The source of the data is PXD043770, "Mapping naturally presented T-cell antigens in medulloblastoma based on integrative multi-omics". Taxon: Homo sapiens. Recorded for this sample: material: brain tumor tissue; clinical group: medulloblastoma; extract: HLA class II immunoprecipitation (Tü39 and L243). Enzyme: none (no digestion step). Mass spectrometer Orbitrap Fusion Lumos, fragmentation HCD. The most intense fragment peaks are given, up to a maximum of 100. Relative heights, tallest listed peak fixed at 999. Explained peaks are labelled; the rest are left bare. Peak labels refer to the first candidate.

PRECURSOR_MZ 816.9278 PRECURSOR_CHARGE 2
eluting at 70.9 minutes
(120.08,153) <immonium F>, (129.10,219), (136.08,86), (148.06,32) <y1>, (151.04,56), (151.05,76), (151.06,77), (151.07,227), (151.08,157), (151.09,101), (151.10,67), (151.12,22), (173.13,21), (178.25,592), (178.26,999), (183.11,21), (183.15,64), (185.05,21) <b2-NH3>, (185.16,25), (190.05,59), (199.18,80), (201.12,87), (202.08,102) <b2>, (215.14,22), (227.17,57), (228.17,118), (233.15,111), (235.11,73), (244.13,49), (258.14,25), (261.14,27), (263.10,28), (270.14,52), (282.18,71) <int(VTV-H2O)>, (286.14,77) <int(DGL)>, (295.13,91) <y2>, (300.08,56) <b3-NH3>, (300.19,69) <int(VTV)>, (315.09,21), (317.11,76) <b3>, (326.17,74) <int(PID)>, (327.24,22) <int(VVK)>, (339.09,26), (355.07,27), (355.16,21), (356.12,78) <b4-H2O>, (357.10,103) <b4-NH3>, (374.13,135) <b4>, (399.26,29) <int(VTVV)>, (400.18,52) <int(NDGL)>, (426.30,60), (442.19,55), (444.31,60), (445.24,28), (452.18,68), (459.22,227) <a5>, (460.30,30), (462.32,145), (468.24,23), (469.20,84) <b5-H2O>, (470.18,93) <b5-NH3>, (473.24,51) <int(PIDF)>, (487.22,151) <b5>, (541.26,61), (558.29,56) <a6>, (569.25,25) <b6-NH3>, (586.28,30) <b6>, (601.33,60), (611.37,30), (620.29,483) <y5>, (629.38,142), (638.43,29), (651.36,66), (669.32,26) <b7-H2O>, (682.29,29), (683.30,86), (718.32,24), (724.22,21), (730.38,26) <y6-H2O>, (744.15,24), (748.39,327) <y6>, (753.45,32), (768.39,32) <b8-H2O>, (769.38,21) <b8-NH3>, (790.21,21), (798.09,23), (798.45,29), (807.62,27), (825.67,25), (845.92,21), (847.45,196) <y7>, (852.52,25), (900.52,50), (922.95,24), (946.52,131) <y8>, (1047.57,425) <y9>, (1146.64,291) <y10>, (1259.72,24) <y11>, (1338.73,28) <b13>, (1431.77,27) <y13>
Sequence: SNDGLVTVVKPIDFE
Match confidence: secure
Formula: C73H117N17O25
Theoretical neutral mass: 1631.8407 Da
Share of listed intensity explained: 44%
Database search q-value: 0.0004
From protein: Cadherin-2 (CDH2, P19022)
Protein positions: 439-453